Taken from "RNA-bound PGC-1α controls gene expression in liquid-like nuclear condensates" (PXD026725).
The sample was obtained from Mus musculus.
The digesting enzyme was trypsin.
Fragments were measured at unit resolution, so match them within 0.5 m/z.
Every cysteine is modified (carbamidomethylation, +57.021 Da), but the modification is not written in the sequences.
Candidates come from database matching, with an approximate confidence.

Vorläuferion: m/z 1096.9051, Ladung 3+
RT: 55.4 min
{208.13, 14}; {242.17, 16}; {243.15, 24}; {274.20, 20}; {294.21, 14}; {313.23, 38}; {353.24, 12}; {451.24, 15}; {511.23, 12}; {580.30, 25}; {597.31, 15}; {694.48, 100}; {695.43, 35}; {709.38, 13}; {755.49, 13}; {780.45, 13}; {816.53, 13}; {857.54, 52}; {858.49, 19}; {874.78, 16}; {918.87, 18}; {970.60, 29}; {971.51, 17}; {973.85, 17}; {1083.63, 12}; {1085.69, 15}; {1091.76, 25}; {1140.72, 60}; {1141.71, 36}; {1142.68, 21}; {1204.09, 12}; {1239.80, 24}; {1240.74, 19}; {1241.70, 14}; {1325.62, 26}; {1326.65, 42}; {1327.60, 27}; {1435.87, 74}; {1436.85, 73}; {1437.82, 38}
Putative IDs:
1) QPIEEEASSKEDPTPSKPVVGIIYPPPEVR - 0.90
Elemental formula: C147H234N36O49
Calculated monoisotopic mass: 3287.6925 Da
Precursor error: +0.3 ppm
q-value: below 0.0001
Precursor neutral mass: 3287.693 Da
Order not fixed by the main ion series: Q1-D12, P13-T14, P15-K17, P18-V19, P25-E28, V29-R30
Fragment annotation:
{208.13, 14} b2-H2O; {242.17, 16} ?; {243.15, 24} ?; {274.20, 20} y2; {294.21, 14} ?; {313.23, 38} ?; {353.24, 12} ?; {451.24, 15} b4-NH3; {511.23, 12} ?; {580.30, 25} b5-NH3 or y5-NH3; {597.31, 15} y5 or b5; {694.48, 100} y6; {695.43, 35} y6 M+1; {709.38, 13} b6-NH3; {755.49, 13} ?; {780.45, 13} b7-NH3; {816.53, 13} ?; {857.54, 52} y7; {858.49, 19} y7 M+1; {874.78, 16} y16^2; {918.87, 18} ?; {970.60, 29} y8; {971.51, 17} ?; {973.85, 17} y18^2; {1083.63, 12} y9; {1085.69, 15} ?; {1091.76, 25} ?; {1140.72, 60} y10; {1141.71, 36} y10 M+1; {1142.68, 21} ?; {1204.09, 12} ?; {1239.80, 24} y11; {1240.74, 19} y11 M+1; {1241.70, 14} ?; {1325.62, 26} b12-H2O; {1326.65, 42} b12-NH3; {1327.60, 27} b12-NH3 M+1; {1435.87, 74} y13; {1436.85, 73} y13 M+1; {1437.82, 38} ?